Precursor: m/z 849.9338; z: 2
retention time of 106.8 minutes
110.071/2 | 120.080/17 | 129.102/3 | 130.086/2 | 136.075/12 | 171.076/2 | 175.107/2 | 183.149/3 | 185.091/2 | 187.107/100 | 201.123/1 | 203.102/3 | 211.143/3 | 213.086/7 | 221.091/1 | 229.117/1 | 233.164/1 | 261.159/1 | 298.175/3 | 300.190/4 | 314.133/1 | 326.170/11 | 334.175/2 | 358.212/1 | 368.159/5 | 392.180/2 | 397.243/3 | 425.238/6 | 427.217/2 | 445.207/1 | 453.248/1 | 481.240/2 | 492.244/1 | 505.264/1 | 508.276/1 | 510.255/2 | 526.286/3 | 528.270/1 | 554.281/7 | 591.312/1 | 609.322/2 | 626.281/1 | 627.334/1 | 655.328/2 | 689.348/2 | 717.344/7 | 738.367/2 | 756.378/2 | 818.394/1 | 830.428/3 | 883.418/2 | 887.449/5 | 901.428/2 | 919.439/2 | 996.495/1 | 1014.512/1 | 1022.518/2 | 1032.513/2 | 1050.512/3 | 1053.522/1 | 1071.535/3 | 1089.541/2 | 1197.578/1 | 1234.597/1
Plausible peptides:
1. TTPDIVEYLGYFLPA [0.99]
Monoisotopic mass: 1697.8552 Da
Mass error: -1.3 ppm
Share of listed intensity explained: 83%
Backbone bonds with an ion: 9 of 14
Measured neutral mass: 1697.853 Da
Ions assigned: 187.107 is y2, 300.190 is y3, 203.102 is b2, 528.270 is b5, 627.334 is b6, 756.378 is b7, 919.439 is b8, 1032.513 is b9, 1089.541 is b10, 185.091 is b2-H2O, 510.255 is b5-H2O, 609.322 is b6-H2O, 738.367 is b7-H2O, 901.428 is b8-H2O, 1014.512 is b9-H2O, 1071.535 is b10-H2O, 1234.597 is b11-H2O, 175.107 is a2, 183.149 is int LP-CO, 201.123 is int DI-CO, 211.143 is int LP, 213.086 is int PD, 221.091 is int GY, 229.117 is int DI, 233.164 is int FL-CO, 261.159 is int FL, 314.133 is int TPD, 326.170 is int PDI, 334.175 is int YLG, 358.212 is int FLP, 368.159 is int GYF, 392.180 is int VEY, 425.238 is int PDIV, 427.217 is int TPDI, 481.240 is int LGYF, 505.264 is int IVEY, 554.281 is int PDIVE, 717.344 is int PDIVEY, 120.080 is F immonium, 136.075 is Y immonium

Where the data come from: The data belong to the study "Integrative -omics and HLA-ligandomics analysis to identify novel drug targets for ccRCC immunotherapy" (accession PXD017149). Source organism: Homo sapiens. HLA ligandomics of clear cell renal cell carcinoma tumors, paired non-tumor kidney tissue and benign tissues was used to find tumor-exclusive HLA-presented peptides. These were intersected with ccRCC-enriched pathway genes from transcriptomics to propose immunotherapy targets. Conditions of this sample: material: tumor tissue; clinical group: clear cell renal cell carcinoma; extract: HLA class II peptides (Tü39 and L243 immunoprecipitation). The peptides were analyzed without enzymatic digestion. Instrument used: LTQ Orbitrap. Fragmentation used: HCD.